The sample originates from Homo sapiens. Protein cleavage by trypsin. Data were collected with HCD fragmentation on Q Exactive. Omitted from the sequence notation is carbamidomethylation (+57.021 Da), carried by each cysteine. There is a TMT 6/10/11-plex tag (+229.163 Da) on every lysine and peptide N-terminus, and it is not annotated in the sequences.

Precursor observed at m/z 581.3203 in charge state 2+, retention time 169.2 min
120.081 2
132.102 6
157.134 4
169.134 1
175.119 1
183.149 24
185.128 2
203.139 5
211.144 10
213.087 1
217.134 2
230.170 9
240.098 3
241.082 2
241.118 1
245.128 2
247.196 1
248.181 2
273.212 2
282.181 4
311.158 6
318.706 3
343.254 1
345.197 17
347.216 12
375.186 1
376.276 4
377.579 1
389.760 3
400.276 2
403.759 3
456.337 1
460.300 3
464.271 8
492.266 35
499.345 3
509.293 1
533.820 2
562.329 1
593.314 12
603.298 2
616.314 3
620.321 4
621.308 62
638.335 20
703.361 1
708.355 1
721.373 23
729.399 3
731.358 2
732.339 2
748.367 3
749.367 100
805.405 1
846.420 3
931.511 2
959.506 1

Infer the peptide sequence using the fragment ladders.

Precursor: m/z 581.3203; charge: 2+; neutral mass: 1160.626 Da.

b ladder from the N-terminus, baseline proton = 1.007:
b1 345.197: +344.190 = D with the terminal +229.16
b2 492.266: +147.069 = F
b3 621.308: +129.042 = E
b4 749.367: +128.059 = Q
b5 846.420: +97.053 = P
b6 959.506: +113.086 = L/I
(MH+ - H2O) less the final b ion: 184.12 = a gap that fits A + L/I (order open)

Sequence with mass gaps: DFEQPL[184.12]. L = Leu or Ile.

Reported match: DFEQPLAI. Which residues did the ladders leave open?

AI accounts for the 184.12 gap (calc. 184.121).
The peptide's calculated mass is 1160.628 Da.

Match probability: 0.99
Peaks accounted for: 120.081 imm. F, 132.102 y1, 183.149 internal-PL-CO, 185.128 y2-H2O, 203.139 y2, 211.144 internal-PL, 230.170 whole tag, 282.181 internal-PLA, 345.197 b1, 464.271 a2, 492.266 b2, 593.314 a3, 603.298 b3-H2O, 621.308 b3, 721.373 a4, 731.358 b4-H2O, 732.339 b4-NH3, 749.367 b4, 846.420 b5, 931.511 a6, 959.506 b6